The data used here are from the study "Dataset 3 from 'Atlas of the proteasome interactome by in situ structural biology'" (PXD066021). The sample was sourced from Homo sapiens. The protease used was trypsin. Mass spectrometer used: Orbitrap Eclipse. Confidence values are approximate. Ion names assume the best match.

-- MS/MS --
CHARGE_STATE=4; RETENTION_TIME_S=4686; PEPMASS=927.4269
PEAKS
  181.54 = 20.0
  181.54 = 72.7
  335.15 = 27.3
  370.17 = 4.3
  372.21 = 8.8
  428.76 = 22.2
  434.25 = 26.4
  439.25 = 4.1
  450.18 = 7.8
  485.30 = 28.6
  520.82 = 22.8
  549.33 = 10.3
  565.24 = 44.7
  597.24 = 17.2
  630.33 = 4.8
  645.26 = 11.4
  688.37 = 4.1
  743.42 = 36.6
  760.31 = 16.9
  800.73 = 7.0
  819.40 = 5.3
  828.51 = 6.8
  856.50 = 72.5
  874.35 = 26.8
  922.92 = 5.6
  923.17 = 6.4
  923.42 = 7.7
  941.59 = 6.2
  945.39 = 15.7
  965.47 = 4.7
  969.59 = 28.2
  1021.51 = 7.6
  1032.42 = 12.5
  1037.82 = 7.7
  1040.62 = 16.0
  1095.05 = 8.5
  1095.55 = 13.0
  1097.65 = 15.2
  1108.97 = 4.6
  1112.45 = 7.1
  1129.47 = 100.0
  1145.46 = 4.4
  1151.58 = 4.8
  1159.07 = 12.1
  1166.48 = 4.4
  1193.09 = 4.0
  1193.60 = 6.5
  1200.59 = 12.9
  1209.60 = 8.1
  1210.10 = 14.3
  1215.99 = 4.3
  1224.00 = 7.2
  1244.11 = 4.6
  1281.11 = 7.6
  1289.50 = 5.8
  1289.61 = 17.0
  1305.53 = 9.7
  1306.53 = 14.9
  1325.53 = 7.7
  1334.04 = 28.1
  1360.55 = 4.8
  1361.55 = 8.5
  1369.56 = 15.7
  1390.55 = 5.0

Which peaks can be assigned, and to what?
mz,ion
335.15,y2 +C(+57.02)R
450.18,y3 +D
597.24,y4 +F
760.31,y5 +Y
874.35,y6 +N
945.39,y7 +A
1032.42,y8 +S
1129.47,y9 +P
565.24,y9^2+
1289.50,y10 +C(+57.02)
645.26,y10^2+
1390.55,y11 +T
1108.97,y18^2+
1166.48,y19^2+ +D
1224.00,y20^2+ +D
1305.53,y21^2+ +Y
1334.04,y22^2+ +G
1369.56,y23^2+ +A
630.33,b6
743.42,b7 +L
372.21,b7^2+
856.50,b8 +L
428.76,b8^2+
969.59,b9 +I
485.30,b9^2+
1040.62,b10 +A
520.82,b10^2+
1097.65,b11 +G
549.33,b11^2+
688.37,b13^2+ +YD
819.40,b15^2+ +DM(+15.99)
1021.51,b19^2+
1095.05,b20^2+ +F
1159.07,b21^2+ +Q
1209.60,b22^2+ +T
1289.61,b23^2+ +C(+57.02)
1112.45,y9-17
1325.53,y22-17^2+
1360.55,y23-18^2+
1200.59,b22-18^2+
1281.11,b23-17^2+
828.51,a8
941.59,a9
922.92,p-18^4+
923.17,p-17^4+
370.17,int PSAN
923.42,p-17^4+ isotope
1095.55,b20^2+ isotope
1210.10,b22^2+ isotope

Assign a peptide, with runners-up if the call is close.
RPYGVGLLIAGYDDM(+15.99)GPHIFQTC(+57.02)PSANYFDC(+57.02)R (0.99)

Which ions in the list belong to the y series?
y2, y3, y4, y5, y6, y7, y8, y9, y10, y11, y18, y19, y20, y21, y22 and y23.

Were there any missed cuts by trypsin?
Count: 0.

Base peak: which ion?
That's y9 at m/z 1129.47, in other words the last 9 residues (PSANYFDCR), charge 1+.

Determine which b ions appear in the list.
b6, b7, b8, b9, b10, b11, b13, b15, b19, b20, b21, b22 and b23.